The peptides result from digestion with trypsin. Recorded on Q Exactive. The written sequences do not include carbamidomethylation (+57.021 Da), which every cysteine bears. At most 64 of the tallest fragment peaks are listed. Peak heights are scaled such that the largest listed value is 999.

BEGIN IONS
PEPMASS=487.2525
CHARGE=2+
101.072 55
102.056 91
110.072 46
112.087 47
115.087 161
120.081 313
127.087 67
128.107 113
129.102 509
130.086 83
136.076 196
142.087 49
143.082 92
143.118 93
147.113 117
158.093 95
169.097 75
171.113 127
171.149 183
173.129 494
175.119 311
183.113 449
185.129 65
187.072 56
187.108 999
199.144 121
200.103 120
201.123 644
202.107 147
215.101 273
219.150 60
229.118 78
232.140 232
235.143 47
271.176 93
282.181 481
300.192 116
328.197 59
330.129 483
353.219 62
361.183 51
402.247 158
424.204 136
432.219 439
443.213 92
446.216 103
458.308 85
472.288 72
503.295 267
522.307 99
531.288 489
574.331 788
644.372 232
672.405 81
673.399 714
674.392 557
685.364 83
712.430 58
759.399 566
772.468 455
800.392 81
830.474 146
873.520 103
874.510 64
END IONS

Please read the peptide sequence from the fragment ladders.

Precursor at m/z 487.2525 and 2+, hence neutral mass 972.490 Da.

y ladder, starting at 19.018 for water plus a proton, read from the C-terminus:
y1 175.119: +156.101 = R
y2 232.140: +57.021 = G
y3 361.183: +129.043 = E
y4 432.219: +71.036 = A
y5 531.288: +99.069 = V
y6 644.372: +113.084 = L/I
y7 759.399: +115.027 = D
Remaining mass between the last y ion and MH+: 214.10 = possibly D + V (order not shown)

The b series goes from the N-terminus, and its starting value is a proton (1.007):
b2 215.101: +214.094 = possibly D + V (order not shown)
b3 330.129: +115.028 = D
b4 443.213: +113.084 = L/I

Putting the steps together: <214.094>DLVAEGR. This is not a full sequence. I and L are not distinguished.

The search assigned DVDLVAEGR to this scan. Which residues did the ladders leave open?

- DV: calculated 214.095, observed 214.094
Whole peptide: calculated 972.488 Da, measured 972.490.

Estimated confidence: 0.99
Assigned peaks:
102.056,immonium E
112.087,immonium R-NH3
158.093,y1-NH3
175.119,y1
187.108,a2
215.101,b2
232.140,y2
330.129,b3
361.183,y3
432.219,y4
443.213,b4
531.288,y5
644.372,y6
759.399,y7